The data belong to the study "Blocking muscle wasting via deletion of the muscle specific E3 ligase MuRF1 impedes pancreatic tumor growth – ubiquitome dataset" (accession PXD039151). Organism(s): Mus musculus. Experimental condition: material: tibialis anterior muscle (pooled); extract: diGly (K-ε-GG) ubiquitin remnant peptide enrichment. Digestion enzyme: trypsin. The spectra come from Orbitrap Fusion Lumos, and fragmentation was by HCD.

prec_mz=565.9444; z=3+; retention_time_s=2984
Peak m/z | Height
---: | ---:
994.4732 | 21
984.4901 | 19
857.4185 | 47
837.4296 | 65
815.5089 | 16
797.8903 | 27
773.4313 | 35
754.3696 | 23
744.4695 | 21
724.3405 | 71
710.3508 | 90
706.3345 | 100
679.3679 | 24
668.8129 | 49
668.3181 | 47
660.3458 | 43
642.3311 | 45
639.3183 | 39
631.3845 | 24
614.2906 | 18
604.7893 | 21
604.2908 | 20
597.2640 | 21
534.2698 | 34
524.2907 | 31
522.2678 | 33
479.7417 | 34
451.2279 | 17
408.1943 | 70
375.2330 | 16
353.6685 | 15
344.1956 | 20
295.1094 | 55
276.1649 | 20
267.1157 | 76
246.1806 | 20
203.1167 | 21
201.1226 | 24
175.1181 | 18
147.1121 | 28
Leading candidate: TSGHVDK[+114.0429]FADFMVK (99%)
Modified residues: a diglycine remnant of ubiquitin on K7; Molecular formula: C75H114N20O23S; Monoisotopic mass: 1694.8086 Da; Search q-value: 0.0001; Species: Mus musculus; Neutral mass: 1694.811 Da; Stretches of unproven order: G3-D6, F11-M12
Ion assignments:
147.11	y1
246.18	y2
524.29	y4
597.26	b6
639.32	y5
710.35	y6
754.37	y12 2+
797.89	y13 2+
857.42	y7